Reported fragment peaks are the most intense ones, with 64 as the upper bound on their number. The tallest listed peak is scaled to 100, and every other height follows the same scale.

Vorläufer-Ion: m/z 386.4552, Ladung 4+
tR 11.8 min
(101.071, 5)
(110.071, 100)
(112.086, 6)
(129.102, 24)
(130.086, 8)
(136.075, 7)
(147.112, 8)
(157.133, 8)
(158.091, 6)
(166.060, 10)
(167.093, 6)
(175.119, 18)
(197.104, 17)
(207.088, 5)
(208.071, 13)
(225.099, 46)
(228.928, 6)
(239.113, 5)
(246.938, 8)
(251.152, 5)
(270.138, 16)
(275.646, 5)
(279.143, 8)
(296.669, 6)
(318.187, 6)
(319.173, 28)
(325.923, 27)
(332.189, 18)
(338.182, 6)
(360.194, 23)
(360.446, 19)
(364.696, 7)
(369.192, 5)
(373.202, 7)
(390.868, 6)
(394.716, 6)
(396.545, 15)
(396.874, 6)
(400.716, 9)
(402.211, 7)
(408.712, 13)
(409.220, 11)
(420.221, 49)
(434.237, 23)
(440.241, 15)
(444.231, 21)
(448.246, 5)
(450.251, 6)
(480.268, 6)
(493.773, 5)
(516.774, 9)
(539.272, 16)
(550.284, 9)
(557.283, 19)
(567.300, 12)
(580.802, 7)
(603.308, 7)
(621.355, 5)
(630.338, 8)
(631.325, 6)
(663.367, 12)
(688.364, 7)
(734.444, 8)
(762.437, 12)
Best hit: SHLGRHQAVHTGSR
P(correct): 0.99
Other possibilities: none in contention
Theoretical neutral mass: 1541.7924 Da
Mass error: -0.4 ppm
Order taken from the database: G4-H6, G12-S13
Peak assignments: 110.071 = imm H | 420.221 = y4 | 225.099 = b2 | 319.173 = y3 | 444.231 = b8++ | 557.283 = y5 | 175.119 = y1 | 197.104 = a2 | 270.138 = y5-H2O++ | 539.272 = y5-H2O | 440.241 = y12+++ | 408.712 = b7++ | 409.220 = int(AVHT) | 279.143 = y5++ | 402.211 = y4-H2O | 603.308 = y11++ | 364.696 = y13++++ | 688.364 = b6 | 338.182 = b3 | 112.086 = imm R-NH3 | 158.091 = y1-NH3 | 207.088 = b2-H2O | 101.071 = imm Q | 239.113 = int(HT) | 251.152 = int(HL) | 493.773 = b9++

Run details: Sample details: run type: standard. MS/MS fragmentation: HCD. Sample: chemically synthesised peptides.